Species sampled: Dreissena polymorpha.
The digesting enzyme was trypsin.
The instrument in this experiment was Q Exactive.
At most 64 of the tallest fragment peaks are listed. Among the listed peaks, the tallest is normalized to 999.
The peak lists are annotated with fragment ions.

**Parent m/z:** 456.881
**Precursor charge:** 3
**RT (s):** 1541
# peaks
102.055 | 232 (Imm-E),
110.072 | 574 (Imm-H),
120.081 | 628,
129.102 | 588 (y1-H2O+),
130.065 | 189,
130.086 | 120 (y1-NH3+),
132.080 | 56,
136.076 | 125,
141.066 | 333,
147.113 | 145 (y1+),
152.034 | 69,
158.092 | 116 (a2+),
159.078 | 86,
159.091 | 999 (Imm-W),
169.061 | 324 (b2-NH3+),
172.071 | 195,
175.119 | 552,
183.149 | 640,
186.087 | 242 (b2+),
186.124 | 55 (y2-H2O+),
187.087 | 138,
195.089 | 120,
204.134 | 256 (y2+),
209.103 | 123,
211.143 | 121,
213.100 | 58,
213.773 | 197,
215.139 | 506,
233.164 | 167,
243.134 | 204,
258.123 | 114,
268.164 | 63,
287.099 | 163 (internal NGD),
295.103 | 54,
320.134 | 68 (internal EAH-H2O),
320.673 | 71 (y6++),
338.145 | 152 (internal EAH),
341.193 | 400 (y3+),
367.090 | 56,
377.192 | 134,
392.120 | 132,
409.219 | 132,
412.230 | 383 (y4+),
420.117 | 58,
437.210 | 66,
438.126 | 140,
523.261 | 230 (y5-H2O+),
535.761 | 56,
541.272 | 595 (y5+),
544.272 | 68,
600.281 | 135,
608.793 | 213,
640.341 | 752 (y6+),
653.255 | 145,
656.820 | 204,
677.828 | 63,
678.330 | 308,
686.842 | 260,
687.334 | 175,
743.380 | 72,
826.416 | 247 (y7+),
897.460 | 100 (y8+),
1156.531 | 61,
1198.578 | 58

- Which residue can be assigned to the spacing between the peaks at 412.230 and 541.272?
  The gap equals 129.042 and corresponds to glutamate (E), which has a residue mass of 129.043.

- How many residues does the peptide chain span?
  It contains 13 residues.

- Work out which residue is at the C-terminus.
  Lysine, symbol K.

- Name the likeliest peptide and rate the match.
  ANNGDAWVEAHGK
P(correct): 0.99

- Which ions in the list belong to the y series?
  y1, y2, y3, y4, y5, y6, y7 and y8.

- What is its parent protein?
  Uncharacterized protein (DPMN_167084, A0A9D4EY43), residues 149 to 161.

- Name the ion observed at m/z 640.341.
  The annotation at m/z 640.341 is y6+, which stands for the last 6 residues (VEAHGK), charge 1+.